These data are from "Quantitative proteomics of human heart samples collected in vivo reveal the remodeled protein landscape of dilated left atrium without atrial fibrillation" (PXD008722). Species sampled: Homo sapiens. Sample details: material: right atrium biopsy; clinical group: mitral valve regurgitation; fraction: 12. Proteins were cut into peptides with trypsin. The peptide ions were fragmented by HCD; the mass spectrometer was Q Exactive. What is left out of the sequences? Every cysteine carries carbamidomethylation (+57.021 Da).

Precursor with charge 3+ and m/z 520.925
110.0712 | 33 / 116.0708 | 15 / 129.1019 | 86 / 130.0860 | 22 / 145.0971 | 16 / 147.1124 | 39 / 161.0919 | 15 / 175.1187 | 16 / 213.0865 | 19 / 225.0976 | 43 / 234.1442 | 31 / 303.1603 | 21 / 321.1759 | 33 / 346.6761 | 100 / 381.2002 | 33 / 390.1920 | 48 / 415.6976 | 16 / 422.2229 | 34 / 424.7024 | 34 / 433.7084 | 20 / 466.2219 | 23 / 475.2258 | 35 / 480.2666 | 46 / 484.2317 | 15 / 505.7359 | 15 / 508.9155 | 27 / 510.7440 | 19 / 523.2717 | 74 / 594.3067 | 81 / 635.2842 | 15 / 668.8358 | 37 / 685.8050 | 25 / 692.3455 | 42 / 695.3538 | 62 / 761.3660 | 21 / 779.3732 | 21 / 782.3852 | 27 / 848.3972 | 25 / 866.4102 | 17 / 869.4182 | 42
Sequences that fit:
* SHRVPDSSTATTSSK (99%)
Elemental formula: C62H105N21O26
Theoretical neutral mass: 1559.7540 Da
Matched intensity: 86%
Backbone bonds with an ion: 12 of 14
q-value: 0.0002
Residues whose order the peaks leave open: S1-H2, P5-D6
Ions assigned: 110.0712 = imm. H | 129.1019 = y1-H2O | 130.0860 = y1-NH3 | 147.1124 = y1 | 161.0919 = y3++ | 213.0865 = internal PD | 225.0976 = b2 | 234.1442 = y2 | 321.1759 = y3 | 346.6761 = b6++ | 381.2002 = b3 | 390.1920 = b7++ | 422.2229 = y4 | 424.7024 = b8-H2O++ | 433.7084 = b8++ | 475.2258 = b9-H2O++ | 480.2666 = b4 | 484.2317 = b9++ | 510.7440 = b10-H2O++ | 523.2717 = y5 | 594.3067 = y6 | 668.8358 = y13++ | 692.3455 = b6 | 695.3538 = y7 | 761.3660 = b7-H2O | 779.3732 = b7 | 782.3852 = y8 | 848.3972 = b8-H2O | 866.4102 = b8 | 869.4182 = y9